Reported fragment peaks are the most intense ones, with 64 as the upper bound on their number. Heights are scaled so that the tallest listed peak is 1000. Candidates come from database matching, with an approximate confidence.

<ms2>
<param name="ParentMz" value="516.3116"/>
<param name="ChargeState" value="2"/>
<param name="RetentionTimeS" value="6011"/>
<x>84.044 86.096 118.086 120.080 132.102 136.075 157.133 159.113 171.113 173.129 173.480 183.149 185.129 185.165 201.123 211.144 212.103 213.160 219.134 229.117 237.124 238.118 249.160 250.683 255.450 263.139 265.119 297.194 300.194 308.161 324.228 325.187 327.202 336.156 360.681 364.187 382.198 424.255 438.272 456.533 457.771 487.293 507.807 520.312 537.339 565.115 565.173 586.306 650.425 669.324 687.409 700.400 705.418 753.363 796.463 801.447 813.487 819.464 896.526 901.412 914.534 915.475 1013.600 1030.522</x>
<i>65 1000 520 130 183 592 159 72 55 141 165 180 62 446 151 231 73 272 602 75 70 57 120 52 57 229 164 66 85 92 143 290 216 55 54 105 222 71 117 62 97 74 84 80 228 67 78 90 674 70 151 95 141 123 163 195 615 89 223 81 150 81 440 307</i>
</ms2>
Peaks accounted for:
y1 118.09
y2 219.13
y3 382.20
y6 705.42
y7 819.46
b2 213.16
b3 327.20
b4 424.26
b5 537.34
b6 650.43
b7 813.49
b8 914.53
y2-18 201.12
y3-18 364.19
y6-18 687.41
y7-18 801.45
b5-17 520.31
b7-17 796.46
b8-18 896.53
a2 185.17
internal PL-28 183.15
internal PL 211.14
internal NP 212.10
internal YT-28 237.12
internal YT 265.12
internal PLL 324.23
internal INP 325.19
internal INPL 438.27
internal PLLY 487.29
L/I immonium 86.10
Y immonium 136.08
Putative IDs:
* VINPLLYTV - 95%
Theoretical neutral mass: 1030.6063 Da | Cleavages seen: 7 of 8 | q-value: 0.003 | Protein: G-protein coupled receptor 39 (GPR39, O43194) | Residues: 338-346 | Protein's organism: Homo sapiens | Order not shown by the fragments: V1-I2

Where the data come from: Species sampled: Homo sapiens. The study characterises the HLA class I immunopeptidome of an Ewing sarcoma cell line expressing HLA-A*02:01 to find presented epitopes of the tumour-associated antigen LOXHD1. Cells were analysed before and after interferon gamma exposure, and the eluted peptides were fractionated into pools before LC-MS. Enzyme field: none; sample not digested. Recorded on Orbitrap Fusion.